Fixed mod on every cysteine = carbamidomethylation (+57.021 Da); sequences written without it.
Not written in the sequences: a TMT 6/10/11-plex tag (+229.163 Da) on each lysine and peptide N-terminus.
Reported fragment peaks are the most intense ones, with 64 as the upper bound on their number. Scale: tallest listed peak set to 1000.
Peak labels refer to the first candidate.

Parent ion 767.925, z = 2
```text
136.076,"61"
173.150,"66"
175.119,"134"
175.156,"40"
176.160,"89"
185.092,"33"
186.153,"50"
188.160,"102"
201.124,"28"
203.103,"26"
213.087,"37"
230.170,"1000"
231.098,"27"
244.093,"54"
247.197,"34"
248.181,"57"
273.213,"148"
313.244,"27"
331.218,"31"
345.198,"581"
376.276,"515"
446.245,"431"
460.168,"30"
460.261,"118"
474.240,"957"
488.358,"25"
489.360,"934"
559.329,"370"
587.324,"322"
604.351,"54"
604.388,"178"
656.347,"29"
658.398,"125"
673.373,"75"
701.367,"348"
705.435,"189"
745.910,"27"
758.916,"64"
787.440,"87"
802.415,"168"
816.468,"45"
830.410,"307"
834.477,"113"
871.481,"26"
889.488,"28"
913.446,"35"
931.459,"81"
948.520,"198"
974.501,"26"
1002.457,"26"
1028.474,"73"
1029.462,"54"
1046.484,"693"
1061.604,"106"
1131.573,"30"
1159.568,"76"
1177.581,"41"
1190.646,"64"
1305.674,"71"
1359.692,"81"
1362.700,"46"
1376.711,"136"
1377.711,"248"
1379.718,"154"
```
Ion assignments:
376.28 y1
489.36 y2
604.39 y3
705.44 y4
834.48 y5
948.52 y6
1061.60 y7
1190.65 y8
345.20 b1
474.24 b2
587.32 b3
701.37 b4
830.41 b5
931.46 b6
1046.48 b7
1159.57 b8
816.47 y5-H2O
913.45 b6-H2O
1028.47 b7-H2O
1029.46 b7-NH3
446.25 a2
559.33 a3
673.37 a4
802.42 a5
1131.57 a8
758.92 p-H2O 2+
203.10 internal ET-CO
213.09 internal ET-H2O
231.10 internal ET
244.09 internal NE
460.17 internal NETD
230.17 whole tag
Peptide call: DEINETDLK
Estimated probability: 0.99
Other candidates: -
Mods: only the fixed ones | Formula: C60[13C]8H113N13[15N]2O24 | Calculated monoisotopic mass: 1533.8292 Da | Bond coverage: 8 of 8 | Protein match: Amino acid transporter heavy chain SLC3A2 (Slc3a2, P10852) | Position in protein: 163-171 | Precursor neutral mass: 1533.835 Da

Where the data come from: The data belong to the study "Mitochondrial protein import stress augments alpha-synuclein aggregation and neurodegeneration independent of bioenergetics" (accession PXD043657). The sample material stems from Mus musculus. Enzyme: trypsin. The data come from Orbitrap Fusion Lumos.